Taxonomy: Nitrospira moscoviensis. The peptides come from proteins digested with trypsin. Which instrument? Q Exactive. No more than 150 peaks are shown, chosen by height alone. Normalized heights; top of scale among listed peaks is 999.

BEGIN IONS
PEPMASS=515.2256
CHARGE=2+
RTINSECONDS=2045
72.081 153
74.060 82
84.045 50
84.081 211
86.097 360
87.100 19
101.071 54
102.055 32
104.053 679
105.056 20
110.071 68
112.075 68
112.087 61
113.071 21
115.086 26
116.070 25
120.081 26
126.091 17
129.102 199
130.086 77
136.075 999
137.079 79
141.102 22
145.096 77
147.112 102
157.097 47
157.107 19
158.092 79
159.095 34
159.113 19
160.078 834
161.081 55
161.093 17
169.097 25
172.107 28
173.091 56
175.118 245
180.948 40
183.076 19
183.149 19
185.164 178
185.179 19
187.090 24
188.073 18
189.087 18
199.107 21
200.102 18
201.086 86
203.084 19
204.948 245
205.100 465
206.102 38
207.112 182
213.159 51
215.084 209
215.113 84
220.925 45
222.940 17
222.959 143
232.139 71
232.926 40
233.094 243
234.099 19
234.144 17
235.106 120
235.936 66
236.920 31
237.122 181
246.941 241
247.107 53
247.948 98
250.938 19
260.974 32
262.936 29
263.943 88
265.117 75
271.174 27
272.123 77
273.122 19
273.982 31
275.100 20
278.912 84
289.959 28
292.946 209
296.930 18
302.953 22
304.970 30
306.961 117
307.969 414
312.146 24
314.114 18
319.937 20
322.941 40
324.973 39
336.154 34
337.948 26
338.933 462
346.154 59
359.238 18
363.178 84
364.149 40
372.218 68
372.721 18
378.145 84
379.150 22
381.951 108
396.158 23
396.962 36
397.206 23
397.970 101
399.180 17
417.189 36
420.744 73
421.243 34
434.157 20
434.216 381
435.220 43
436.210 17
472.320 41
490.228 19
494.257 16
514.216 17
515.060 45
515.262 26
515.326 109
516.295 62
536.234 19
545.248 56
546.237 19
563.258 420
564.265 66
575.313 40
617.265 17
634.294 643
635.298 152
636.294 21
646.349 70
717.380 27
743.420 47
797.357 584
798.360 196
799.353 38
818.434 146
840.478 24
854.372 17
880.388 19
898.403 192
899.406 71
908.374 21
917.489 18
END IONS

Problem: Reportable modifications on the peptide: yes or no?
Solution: Modifications to report: none.

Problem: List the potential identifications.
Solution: MTYAEAMGR
Certainty: 99%
Other candidates: none found

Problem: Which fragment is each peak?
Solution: imm(T) (74.060), imm(E-H2O) (84.045), imm(E) (102.055), imm(M) (104.053), imm(M) 13C (105.056), imm(R-NH3) (112.087), imm(Y) (136.075), imm(Y) 13C (137.079), y1-H2O+ (157.107), y1-NH3+ (158.092), int. AE-CO (173.091), y1+ (175.118), int. AE-H2O (183.076), int. AE (201.086), int. AM (203.084), a2+ (205.100), a2+ 13C (206.102), int. YA-CO (207.112), b2-H2O+ (215.084), y2-NH3+ (215.113), y2+ (232.139), b2+ (233.094), b2+ 13C (234.099), int. YA (235.106), int. TY-CO (237.122), int. TY-H2O (247.107), int. TY (265.117), int. AEA (272.123), int. TYA (336.154), y3-NH3+ (346.154), y3+ (363.178), int. YAE (364.149), b3-H2O+ (378.145), b3-H2O+ 13C (379.150), b3+ (396.158), y7++ (399.180), y4-NH3+ (417.189), y4+ (434.216), y4+ 13C (435.220), y5-H2O+ (545.248), y5-NH3+ (546.237), y5+ (563.258), y5+ 13C (564.265), y6-NH3+ (617.265), y6+ (634.294), y6+ 13C (635.298), y7+ (797.357), y7+ 13C (798.360), y8-H2O+ (880.388), y8+ (898.403), y8+ 13C (899.406)

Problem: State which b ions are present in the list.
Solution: b2 and b3.

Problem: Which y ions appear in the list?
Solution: y1, y2, y3, y4, y5, y6, y7 and y8.